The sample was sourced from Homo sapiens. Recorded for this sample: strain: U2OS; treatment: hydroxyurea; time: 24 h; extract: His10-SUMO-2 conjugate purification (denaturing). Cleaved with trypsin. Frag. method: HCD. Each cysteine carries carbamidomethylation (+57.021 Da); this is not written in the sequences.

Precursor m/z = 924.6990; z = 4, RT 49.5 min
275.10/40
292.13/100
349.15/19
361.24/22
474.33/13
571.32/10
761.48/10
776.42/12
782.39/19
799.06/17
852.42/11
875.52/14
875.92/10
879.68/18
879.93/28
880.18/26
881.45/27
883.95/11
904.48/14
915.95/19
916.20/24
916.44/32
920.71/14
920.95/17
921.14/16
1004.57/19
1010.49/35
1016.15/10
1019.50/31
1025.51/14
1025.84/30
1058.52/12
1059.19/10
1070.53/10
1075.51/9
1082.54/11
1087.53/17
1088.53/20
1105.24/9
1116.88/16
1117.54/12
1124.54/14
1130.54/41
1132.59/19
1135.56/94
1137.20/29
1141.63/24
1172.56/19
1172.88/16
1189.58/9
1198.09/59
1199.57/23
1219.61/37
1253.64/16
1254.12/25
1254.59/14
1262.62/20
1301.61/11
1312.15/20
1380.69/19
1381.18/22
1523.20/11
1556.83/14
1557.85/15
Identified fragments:
mz,ion
292.13,b(2)
1135.56,y(32)+++
1198.09,y(22)++
275.10,b(2)-NH3
1025.84,y(28)+++ 13C
1141.63,y(10)
361.24,y(3)
1312.15,y(24)++
1262.62,y(23)++
349.15,b(3)
1172.56,b(11)
1004.57,y(9)
1087.53,y(30)+++
799.06,y(22)+++
875.52,y(8)
1556.83,y(14)
1025.51,y(28)+++
474.33,y(4)
1058.52,y(29)+++
1301.61,b(12)
571.32,y(10)++
761.48,y(7)
1189.58,y(22)-NH3++
Top hit: YQGSSVSNLHVEPCGTNTHASSLQHENSSLLLTK
Estimated probability: 90%
Runners-up: none found
Chemical formula: C155H247N47O56S | Error: +0.6 ppm | Share of listed intensity explained: 44% | Species: Homo sapiens
Probable second peptide in the scan: EEDGSLSLDGADSTGVVAK, 2+, precursor 925.44. Ions: y(8) 776.42, y(10) 904.48, y(11) 1019.50, y(13) 1219.61